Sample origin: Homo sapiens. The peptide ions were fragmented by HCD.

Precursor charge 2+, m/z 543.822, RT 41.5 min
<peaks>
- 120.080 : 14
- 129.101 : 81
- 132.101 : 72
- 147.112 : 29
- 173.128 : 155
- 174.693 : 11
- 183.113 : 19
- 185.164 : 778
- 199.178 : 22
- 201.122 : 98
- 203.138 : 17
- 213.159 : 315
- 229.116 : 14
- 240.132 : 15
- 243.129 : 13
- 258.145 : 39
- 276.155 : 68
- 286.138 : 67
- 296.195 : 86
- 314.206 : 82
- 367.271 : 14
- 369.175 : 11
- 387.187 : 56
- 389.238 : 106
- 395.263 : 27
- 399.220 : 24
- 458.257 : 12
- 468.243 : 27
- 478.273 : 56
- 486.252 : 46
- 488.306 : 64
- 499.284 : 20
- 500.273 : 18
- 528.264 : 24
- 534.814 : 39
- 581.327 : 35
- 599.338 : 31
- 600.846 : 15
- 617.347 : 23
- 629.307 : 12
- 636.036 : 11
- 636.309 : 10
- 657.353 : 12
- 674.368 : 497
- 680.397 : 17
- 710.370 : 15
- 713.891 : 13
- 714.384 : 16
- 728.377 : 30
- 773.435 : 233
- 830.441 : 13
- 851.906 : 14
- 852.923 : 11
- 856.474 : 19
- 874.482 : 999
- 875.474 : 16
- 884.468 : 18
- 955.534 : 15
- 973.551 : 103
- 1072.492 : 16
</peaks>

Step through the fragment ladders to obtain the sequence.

For the precursor at m/z 543.822 in charge state 2+, the neutral mass is 1085.629 Da.

y fragments, read from the C-terminus, starting with one water and one proton (19.018):
y1 147.112: +128.094 = K
y2 276.155: +129.043 = E
y3 389.238: +113.083 = L/I
y4 488.306: +99.068 = V
y5 617.347: +129.041 = E
y6 674.368: +57.021 = G
y7 773.435: +99.067 = V
y8 874.482: +101.047 = T
y9 973.551: +99.069 = V
From the end of the y ladder to the whole peptide (MH+): 113.09 = L/I

b-ion series, N-terminus onward, starting at 1.007 (a proton):
b2 213.159: +212.152 = a mass that would fit L/I + V
b3 314.206: +101.047 = T
b(n) 599.338: +285.132 = a mass that would fit E + R, or V + W

LVTVGEVLEK, calculated mass 1085.633 Da, is the peptide that was matched. Caveat: nothing in these steps tells L from I.

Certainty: confident
Assigned peaks:
- 129.101: y1-H2O
- 147.112: y1
- 173.128: int VT-CO
- 183.113: int VT-H2O
- 185.164: a2
- 201.122: int VT
- 213.159: b2
- 229.116: int EV
- 258.145: y2-H2O
- 276.155: y2
- 286.138: int VGE
- 296.195: b3-H2O
- 314.206: b3
- 387.187: int TVGE
- 389.238: y3
- 395.263: b4-H2O
- 399.220: int GEVL
- 478.273: y9-H2O++
- 488.306: y4
- 534.814: parent-H2O++
- 581.327: b6-H2O
- 599.338: b6
- 617.347: y5
- 674.368: y6
- 680.397: b7-H2O
- 773.435: y7
- 856.474: y8-H2O
- 874.482: y8
- 955.534: y9-H2O
- 973.551: y9